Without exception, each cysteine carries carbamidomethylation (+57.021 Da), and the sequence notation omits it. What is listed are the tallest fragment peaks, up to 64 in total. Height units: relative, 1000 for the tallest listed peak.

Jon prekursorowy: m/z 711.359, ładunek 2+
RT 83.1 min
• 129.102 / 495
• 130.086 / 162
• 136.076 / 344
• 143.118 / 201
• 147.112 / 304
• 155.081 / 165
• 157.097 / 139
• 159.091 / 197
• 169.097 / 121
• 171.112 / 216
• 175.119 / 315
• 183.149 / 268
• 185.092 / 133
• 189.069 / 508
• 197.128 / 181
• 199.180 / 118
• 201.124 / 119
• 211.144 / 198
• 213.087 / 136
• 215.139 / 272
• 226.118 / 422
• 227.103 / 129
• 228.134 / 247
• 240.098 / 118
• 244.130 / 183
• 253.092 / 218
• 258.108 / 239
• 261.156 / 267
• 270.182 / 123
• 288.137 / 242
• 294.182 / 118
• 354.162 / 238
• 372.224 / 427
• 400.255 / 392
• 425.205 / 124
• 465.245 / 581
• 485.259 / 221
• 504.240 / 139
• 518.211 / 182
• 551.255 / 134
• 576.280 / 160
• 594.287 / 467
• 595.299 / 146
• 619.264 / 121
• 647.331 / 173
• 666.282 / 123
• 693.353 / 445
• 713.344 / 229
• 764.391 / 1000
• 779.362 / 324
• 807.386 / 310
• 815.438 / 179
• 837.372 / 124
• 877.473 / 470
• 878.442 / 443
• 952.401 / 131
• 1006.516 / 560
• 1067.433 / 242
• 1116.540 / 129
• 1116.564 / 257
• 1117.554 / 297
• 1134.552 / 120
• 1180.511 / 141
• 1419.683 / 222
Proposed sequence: MGVQEIAVEGFNK
Confidence in the match: secure, 99%
Other candidates: none
Molecular formula: C62H100N16O20S | Monoisotopic mass: 1420.7021 Da | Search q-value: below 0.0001 | Neutral mass: 1420.703 Da
Annotated peaks: 764.391 is y7, 465.245 is y4, 1006.516 is y9, 189.069 is b2, 129.102 is y1-H2O, 877.473 is y8, 594.287 is y5, 693.353 is y6, 147.112 is y1, 1117.554 is y10-NH3, 261.156 is y2, 1116.564 is y10-H2O, 288.137 is b3, 244.130 is y2-NH3, 130.086 is y1-NH3, 576.280 is y5-H2O

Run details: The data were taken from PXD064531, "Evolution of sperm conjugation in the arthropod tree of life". The sample: organism: Cuerna striata; material: spermatostyles (pooled from several males); extract: SDS-PAGE gel slice, in-gel tryptic digest; fraction: gel slice 2. Digestion enzyme: trypsin. MS used: Orbitrap Fusion Lumos.